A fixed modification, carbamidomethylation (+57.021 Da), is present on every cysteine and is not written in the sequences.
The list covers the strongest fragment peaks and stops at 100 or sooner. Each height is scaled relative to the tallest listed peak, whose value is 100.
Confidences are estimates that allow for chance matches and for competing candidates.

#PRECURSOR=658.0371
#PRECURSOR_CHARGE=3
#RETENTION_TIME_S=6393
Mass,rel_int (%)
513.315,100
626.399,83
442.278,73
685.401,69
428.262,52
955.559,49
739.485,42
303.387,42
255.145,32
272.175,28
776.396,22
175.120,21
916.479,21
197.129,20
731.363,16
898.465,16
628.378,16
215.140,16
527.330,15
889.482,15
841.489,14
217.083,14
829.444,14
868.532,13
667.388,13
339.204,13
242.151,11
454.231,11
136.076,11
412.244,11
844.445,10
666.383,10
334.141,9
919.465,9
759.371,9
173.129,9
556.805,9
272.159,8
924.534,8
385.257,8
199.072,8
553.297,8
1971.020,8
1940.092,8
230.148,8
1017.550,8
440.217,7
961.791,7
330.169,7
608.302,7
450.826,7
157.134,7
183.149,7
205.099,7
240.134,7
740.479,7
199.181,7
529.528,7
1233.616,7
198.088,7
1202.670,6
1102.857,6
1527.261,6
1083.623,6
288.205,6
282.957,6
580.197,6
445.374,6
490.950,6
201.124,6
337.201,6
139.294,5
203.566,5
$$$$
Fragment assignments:
175.120  y(1)+
272.175  y(2)+
385.257  y(3)+
442.278  y(4)+
513.315  y(5)+
626.399  y(6)+
739.485  y(7)+
868.532  y(8)+
955.559  y(9)+
1083.623  y(10)+
272.159  b(3)+
776.396  b(7)+
889.482  b(8)+
1017.550  b(9)+
1233.616  b(11)+
255.145  y(2)-NH3+
759.371  b(7)-NH3+
608.302  b(11)-H2O++
199.072  internal SE-H2O
205.099  internal GF
217.083  internal SE
242.151  internal LQ
330.169  internal SEI
334.141  internal GFE
339.204  internal AGIP
Possible identities:
#1 SALK[+43.0058]GFELQSEIIAGIPR | 90%
Molecular formula: C88H146N24O27 | Neutral mass: 1971.089 Da | Order taken from the database: S1-L3, K4-E7

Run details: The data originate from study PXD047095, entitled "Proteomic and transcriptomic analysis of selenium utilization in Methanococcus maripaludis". The sample was prepared from Methanococcus maripaludis. Conditions of this sample: strain: JJ (DSM 2067); genome: CP026606; material: cells; medium: McSe medium. Digested with trypsin. Instrument and fragmentation method: Q Exactive, HCD.